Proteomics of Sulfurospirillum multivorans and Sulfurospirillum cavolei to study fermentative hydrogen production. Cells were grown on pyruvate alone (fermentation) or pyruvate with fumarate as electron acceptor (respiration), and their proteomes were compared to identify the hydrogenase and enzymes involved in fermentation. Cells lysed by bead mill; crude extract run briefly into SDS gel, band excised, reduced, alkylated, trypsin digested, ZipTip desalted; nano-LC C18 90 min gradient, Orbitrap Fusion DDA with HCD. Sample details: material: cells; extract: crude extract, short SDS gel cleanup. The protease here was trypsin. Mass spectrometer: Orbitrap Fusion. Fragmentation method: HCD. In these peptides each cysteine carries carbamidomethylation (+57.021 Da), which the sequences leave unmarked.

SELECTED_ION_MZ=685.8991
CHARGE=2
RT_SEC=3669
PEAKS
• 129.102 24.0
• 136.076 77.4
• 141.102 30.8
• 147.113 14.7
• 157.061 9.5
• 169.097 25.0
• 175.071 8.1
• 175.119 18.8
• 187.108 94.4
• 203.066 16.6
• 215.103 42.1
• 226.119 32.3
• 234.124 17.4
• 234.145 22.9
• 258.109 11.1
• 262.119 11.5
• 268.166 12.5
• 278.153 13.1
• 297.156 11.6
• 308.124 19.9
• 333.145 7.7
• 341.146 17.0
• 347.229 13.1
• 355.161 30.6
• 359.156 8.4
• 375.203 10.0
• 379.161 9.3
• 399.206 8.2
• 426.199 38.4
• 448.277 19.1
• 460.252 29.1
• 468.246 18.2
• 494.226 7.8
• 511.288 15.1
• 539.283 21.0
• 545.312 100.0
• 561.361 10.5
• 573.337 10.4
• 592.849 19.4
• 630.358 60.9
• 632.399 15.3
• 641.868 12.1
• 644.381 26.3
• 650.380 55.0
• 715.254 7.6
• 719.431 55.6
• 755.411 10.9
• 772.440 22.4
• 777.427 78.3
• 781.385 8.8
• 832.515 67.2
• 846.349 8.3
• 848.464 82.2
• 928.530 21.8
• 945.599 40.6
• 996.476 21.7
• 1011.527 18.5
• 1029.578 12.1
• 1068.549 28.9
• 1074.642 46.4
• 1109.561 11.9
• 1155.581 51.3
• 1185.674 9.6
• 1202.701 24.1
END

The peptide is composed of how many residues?
13 residues in total.

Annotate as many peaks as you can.
129.102 -> y_1-H2O | 141.102 -> a_2 | 147.113 -> y_1 | 169.097 -> b_2 | 234.145 -> y_2 | 297.156 -> b_3 | 347.229 -> y_3 | 355.161 -> internal PQE | 426.199 -> b_4 | 448.277 -> y_4 | 468.246 -> internal PQEI | 511.288 -> a_5 | 539.283 -> b_5 | 561.361 -> y_5 | 592.849 -> y_11-H2O++ | 632.399 -> y_6 | 641.868 -> y_12-NH3++ | 650.380 -> y_12++ | 719.431 -> y_7 | 832.515 -> y_8 | 945.599 -> y_9 | 1074.642 -> y_10 | 1185.674 -> y_11-NH3 | 1202.701 -> y_11

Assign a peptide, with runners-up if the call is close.
APQEIISALTLSK
Chance of being right: 99%
Apparently also in the isolation window: DVSGYAFGLGVER [z=2] - 175.119 -> y_1 | 215.103 -> b_2 | 359.156 -> b_4 | 460.252 -> y_4 | 573.337 -> y_5 | 630.358 -> y_6 | 777.427 -> y_7 | 848.464 -> y_8 | 1011.527 -> y_9 | 1068.549 -> y_10 | 1155.581 -> y_11